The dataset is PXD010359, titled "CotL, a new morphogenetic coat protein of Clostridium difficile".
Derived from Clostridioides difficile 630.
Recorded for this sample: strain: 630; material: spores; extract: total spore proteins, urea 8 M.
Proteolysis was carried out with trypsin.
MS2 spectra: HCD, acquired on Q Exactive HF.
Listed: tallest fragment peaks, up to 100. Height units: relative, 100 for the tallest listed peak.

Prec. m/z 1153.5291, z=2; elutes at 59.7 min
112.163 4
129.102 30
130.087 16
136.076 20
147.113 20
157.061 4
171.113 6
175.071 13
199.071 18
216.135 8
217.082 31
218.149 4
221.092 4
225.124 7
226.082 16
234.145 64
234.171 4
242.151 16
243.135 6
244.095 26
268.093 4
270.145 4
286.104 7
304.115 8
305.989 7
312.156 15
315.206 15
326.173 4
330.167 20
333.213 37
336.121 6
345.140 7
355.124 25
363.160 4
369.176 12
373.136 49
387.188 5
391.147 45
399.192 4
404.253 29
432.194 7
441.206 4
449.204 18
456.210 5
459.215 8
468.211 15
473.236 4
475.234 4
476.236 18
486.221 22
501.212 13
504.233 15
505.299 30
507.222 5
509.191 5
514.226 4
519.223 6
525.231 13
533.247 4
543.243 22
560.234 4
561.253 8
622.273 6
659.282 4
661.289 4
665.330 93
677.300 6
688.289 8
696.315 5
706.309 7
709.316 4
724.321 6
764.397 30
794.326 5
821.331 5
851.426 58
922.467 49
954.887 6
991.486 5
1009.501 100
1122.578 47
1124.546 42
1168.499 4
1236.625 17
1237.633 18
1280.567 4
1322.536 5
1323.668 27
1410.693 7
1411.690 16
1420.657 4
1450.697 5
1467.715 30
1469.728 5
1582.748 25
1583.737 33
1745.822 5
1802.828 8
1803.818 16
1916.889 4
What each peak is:
y1-H2O: 129.102
y1-NH3: 130.087
Y immonium: 136.076
y1: 147.113
b2-H2O: 157.061
int(LG): 171.113
b2: 175.071
int(SE-H2O): 199.071
y2-H2O: 216.135
int(SE): 217.082
int(GY): 221.092
int(EL-H2O): 225.124
y2: 234.145
int(EL): 243.135
b3-H2O: 244.095
int(SSE-H2O): 286.104
int(SSE): 304.115
int(SEL-H2O): 312.156
y3-H2O: 315.206
int(SEL): 330.167
y3: 333.213
int(GYD): 336.121
b4-H2O: 373.136
int(SELG): 387.188
b4: 391.147
y4: 404.253
int(VC[+57.0215]TA): 432.194
int(LGYD): 449.204
a5: 476.236
b5-H2O: 486.221
b5: 504.233
y5: 505.299
b6-H2O: 543.243
b6: 561.253
y6: 665.330
b7-H2O: 706.309
b7: 724.321
y7: 764.397
b8-H2O: 821.331
y8: 851.426
y9: 922.467
y10-H2O: 991.486
y10: 1009.501
y11: 1122.578
y12: 1236.625
y12 isotope: 1237.633
y13: 1323.668
y14: 1410.693
y15-NH3: 1450.697
y15: 1467.715
y16: 1582.748
y17: 1745.822
y18: 1802.828
y18 isotope: 1803.818
Ranked matches:
1. SSSELGYDGSSNLSASVC[+57.0215]TAVSK, probability 99%
Mods: carbamidomethylation on C18; Elemental formula: C93H152N26O40S; Precursor mass error: +2.5 ppm; Backbone bonds with an ion: 20 of 22; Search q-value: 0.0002; Protein match: asparaginase (ansB, Q182K2); Species: Clostridioides difficile; Residues the ladder does not order: S3-E4